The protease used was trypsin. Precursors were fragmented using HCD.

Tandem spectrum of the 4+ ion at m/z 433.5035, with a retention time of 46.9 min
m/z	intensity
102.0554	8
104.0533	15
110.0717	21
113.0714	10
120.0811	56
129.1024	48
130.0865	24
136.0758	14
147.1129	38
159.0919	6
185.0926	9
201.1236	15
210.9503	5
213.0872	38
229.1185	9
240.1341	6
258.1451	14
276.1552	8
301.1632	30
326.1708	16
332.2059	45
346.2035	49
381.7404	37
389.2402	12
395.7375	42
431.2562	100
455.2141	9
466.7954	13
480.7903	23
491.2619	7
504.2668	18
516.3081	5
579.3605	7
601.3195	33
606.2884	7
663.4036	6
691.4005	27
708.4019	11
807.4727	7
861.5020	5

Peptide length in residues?
Residue count: 16.

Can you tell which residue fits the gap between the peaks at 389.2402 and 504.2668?
The distance between the peaks is 115.0266, which fits the residue mass of aspartate (D), 115.0269.

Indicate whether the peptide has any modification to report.
None to report.

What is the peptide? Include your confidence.
LGRLNHVAVAVPDLEK (confidence 99%)

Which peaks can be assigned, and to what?
102.0554 [imm(E)] | 110.0717 [imm(H)] | 129.1024 [y1-H2O] | 130.0865 [y1-NH3] | 147.1129 [y1] | 185.0926 [int(PD-CO)] | 201.1236 [int(DL-CO)] | 213.0872 [int(PD)] | 229.1185 [int(DL)] | 258.1451 [y2-H2O] | 276.1552 [y2] | 301.1632 [y5^2+] | 326.1708 [int(PDL)] | 346.2035 [b6^2+] | 389.2402 [y3] | 395.7375 [b7^2+] | 431.2562 [b8^2+] | 455.2141 [int(PDLE)] | 480.7903 [b9^2+] | 504.2668 [y4] | 516.3081 [b10^2+] | 601.3195 [y5] | 663.4036 [a6] | 691.4005 [b6] | 861.5020 [b8]

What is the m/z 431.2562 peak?
m/z 431.2562 = b8^2+; the first 8 residues (LGRLNHVA), charge 2+.

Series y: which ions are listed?
y1, y2, y3, y4 and y5.